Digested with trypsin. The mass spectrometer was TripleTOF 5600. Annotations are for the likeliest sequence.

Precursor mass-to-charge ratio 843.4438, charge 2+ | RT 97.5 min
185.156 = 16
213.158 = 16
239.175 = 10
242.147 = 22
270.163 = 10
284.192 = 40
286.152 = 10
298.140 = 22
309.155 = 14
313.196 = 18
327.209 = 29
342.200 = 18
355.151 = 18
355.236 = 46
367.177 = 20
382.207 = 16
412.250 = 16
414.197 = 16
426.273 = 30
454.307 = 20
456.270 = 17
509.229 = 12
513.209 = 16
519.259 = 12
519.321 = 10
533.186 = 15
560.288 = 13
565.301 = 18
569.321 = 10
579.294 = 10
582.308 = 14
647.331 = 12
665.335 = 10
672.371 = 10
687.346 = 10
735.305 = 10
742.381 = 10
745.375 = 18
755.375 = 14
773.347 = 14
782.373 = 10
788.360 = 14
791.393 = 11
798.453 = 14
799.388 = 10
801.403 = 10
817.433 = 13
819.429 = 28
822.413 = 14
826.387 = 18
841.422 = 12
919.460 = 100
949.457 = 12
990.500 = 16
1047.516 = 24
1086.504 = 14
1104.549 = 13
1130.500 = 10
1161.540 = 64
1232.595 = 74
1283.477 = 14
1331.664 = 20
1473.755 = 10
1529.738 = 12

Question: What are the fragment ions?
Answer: 565.30 = y5, 822.41 = y8, 919.46 = y9, 990.50 = y10, 1047.52 = y11, 1104.55 = y12, 1161.54 = y13, 1232.60 = y14, 1331.66 = y15, 1473.76 = y17, 213.16 = b2, 284.19 = b3, 355.24 = b4, 454.31 = b5, 1086.50 = y12-18

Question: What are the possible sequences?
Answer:
#1 VIAAVAGGGAPGAESSMLK (confidence 99%)

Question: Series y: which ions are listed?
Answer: y5, y8, y9, y10, y11, y12, y13, y14, y15 and y17.

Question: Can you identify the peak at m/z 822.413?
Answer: m/z 822.413 is assigned as y8, that is, the last 8 residues (GAESSMLK), charge 1+.

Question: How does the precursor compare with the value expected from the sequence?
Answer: The deviation from the calculated m/z of 843.4482 is -5.2 ppm.